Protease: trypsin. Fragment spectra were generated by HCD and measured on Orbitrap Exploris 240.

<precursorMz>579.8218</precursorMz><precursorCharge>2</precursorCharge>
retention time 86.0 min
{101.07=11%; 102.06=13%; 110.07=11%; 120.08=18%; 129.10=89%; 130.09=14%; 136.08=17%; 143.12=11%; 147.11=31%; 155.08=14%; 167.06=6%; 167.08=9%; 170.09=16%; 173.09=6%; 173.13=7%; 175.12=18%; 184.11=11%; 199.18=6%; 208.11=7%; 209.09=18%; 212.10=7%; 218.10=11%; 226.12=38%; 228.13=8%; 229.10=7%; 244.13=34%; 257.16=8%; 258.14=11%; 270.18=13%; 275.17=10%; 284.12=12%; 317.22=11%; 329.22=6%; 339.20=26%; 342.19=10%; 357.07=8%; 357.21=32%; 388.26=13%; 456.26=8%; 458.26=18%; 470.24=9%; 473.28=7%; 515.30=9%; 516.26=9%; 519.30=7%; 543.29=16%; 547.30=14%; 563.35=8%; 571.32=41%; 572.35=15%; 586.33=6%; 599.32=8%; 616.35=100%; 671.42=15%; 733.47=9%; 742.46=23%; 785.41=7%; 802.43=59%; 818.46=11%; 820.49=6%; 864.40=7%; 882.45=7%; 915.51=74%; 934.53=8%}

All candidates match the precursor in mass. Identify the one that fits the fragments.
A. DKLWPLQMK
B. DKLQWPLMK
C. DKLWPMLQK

DKLWPMLQK (C). Series b and y, matched ions: 9 for A, 6 for B and 11 for C.

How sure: confident, 99%
What each peak is: 147.11 y(1)+, 275.17 y(2)+, 388.26 y(3)+, 519.30 y(4)+, 616.35 y(5)+, 802.43 y(6)+, 915.51 y(7)+, 458.26 y(7)++, 244.13 b(2)+, 357.21 b(3)+, 543.29 b(4)+, 129.10 y(1)-H2O+, 130.09 y(1)-NH3+, 257.16 y(2)-H2O+, 258.14 y(2)-NH3+, 599.32 y(5)-NH3+, 226.12 b(2)-H2O+, 339.20 b(3)-H2O+, 329.22 a(3)+, 515.30 a(4)+, 229.10 int. PM, 342.19 int. PML, 470.24 int. PMLQ, 101.07 immonium Q